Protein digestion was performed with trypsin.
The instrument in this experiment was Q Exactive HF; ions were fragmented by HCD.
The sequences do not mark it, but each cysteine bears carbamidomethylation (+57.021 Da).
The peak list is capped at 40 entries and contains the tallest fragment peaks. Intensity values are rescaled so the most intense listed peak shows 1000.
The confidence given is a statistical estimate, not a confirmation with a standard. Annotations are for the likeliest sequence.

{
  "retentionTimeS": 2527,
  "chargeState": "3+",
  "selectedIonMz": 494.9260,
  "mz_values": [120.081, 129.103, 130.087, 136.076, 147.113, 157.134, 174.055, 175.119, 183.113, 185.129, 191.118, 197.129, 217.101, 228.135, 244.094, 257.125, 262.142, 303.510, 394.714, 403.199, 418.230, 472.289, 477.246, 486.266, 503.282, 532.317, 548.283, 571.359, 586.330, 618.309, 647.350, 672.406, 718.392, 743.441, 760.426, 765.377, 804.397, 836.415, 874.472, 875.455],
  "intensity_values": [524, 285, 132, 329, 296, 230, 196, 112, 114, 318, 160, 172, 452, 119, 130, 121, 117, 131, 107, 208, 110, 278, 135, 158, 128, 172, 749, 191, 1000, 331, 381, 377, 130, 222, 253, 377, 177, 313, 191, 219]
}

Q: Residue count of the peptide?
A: It has 14 residues.

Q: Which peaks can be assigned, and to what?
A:
120.081: immonium F
129.103: y1-H2O
130.087: y1-NH3
136.076: immonium Y
147.113: y1
257.125: internal GGAA
262.142: y2
477.246: b5
503.282: y4
548.283: b6
618.309: y5
647.350: b7
718.392: b8
765.377: y6
836.415: y7

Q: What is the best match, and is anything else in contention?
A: KYGGAAVAFDQIDK
Estimated probability: 99%

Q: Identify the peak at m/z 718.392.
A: At m/z 718.392 the ion is b8, which denotes the first 8 residues (KYGGAAVA), charge 1+.

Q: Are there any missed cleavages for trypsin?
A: 1: after K1.